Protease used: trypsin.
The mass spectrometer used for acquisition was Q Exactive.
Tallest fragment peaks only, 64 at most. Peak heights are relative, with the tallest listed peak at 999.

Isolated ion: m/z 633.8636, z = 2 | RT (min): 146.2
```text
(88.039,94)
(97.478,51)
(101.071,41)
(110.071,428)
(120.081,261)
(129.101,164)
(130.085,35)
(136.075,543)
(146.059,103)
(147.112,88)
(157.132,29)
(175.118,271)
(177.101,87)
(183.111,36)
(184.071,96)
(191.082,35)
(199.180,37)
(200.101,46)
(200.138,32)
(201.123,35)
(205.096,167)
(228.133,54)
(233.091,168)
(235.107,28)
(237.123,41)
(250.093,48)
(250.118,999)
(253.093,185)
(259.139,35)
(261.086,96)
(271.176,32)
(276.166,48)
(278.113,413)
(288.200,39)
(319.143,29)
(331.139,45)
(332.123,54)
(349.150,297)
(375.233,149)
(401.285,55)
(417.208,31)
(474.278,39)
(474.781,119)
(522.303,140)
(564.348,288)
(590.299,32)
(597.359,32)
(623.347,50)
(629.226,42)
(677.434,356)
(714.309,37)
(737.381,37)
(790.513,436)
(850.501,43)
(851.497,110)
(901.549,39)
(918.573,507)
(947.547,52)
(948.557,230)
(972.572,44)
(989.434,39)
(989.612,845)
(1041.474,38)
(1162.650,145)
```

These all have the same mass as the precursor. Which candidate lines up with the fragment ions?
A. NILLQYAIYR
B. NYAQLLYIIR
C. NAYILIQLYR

Option B: NYAQLLYIIR. Matching b and y ions: 3 for A, 10 for B and 3 for C.

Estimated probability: 99%
Peak identities:
101.071,Q immonium
136.075,Y immonium
175.118,y1
200.101,AQ internal
235.107,YA internal
250.118,a2
261.086,b2-NH3
271.176,y2-NH3
278.113,b2
288.200,y2
331.139,b3-H2O
332.123,b3-NH3
349.150,b3
401.285,y3
564.348,y4
677.434,y5
790.513,y6
901.549,y7-NH3
918.573,y7
989.612,y8